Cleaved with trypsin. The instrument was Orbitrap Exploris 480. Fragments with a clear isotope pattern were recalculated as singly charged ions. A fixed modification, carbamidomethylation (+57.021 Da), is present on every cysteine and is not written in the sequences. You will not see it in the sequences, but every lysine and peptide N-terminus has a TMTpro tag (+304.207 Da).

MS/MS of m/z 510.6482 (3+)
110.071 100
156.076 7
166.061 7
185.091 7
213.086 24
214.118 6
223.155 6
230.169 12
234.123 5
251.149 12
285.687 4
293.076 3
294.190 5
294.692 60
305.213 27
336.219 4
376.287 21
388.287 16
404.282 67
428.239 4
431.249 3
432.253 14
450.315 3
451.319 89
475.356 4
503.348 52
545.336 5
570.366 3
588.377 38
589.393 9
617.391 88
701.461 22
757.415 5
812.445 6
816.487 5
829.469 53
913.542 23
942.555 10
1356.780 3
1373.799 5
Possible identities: {"VVNPDLHK": 0.99}
PTMs: only the fixed ones
Molecular formula: C57[13C]14H118N14[15N]4O18
Calculated mass: 1528.9223 Da
Share of listed intensity explained: 87%
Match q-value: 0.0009
Order taken from the database: none
Assignments:
- imm H, 110.07
- int. PD-CO, 185.09
- int. PD, 213.09
- int. VN, 214.12
- int. LH-CO, 223.16
- int. LH, 251.15
- y2++, 294.69
- whole tag, 305.21
- a1, 376.29
- b1, 404.28
- y1, 451.32
- a2, 475.36
- b2, 503.35
- y2-H2O, 570.37
- y2, 588.38
- a3, 589.39
- b3, 617.39
- y3, 701.46
- b5-NH3, 812.45
- y4, 816.49
- b5, 829.47
- y5, 913.54
- b6, 942.56